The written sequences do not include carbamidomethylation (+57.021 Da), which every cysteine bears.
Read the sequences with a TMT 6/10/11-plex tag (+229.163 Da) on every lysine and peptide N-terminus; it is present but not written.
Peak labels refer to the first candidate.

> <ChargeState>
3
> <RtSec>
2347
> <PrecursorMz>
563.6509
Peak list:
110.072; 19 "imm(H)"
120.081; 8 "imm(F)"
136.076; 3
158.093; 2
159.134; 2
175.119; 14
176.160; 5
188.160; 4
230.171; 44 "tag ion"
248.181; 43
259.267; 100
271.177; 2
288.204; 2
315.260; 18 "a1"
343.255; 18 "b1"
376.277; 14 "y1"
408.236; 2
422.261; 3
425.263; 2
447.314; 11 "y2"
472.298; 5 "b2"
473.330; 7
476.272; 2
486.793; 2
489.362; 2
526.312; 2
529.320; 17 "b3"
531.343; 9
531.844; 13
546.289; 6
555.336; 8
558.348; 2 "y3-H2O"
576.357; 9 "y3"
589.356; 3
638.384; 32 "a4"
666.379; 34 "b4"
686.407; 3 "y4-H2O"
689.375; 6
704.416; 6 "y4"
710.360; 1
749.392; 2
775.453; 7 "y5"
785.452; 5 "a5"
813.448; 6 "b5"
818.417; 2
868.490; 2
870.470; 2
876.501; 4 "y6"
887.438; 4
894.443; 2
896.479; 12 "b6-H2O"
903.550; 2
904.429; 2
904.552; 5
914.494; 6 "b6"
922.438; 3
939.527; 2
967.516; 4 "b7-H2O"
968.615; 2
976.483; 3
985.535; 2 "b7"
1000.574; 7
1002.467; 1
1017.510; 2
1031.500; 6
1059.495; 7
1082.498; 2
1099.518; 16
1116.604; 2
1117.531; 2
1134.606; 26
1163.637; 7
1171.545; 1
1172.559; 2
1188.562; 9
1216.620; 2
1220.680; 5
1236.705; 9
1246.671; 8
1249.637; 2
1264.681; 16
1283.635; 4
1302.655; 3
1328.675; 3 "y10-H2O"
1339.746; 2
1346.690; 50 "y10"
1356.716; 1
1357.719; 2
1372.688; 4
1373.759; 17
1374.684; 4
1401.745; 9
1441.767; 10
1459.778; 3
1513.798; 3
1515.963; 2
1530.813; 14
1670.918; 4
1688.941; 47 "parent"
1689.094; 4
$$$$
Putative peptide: IEGHFTAQEAK, 0.99
Formula: C70[13C]8H123N17[15N]2O22 | Mass error: +0.6 ppm | Share of listed intensity explained: 44% | Bonds covered: 10 of 10 | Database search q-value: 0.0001 | Source protein: Protein translocase subunit SecDF (secDF, O32047) | Residues: 213-223 | Organism: Bacillus subtilis | Residues the ladder does not order: none

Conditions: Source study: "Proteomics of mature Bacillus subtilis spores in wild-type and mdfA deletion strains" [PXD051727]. The sample comes from Bacillus subtilis PY79. Conditions of this sample: strain: PY79; material: mature spores; extract: high pH reversed-phase peptide fraction; fraction: 5. The digest was prepared with trypsin. Source instrument: Orbitrap Fusion.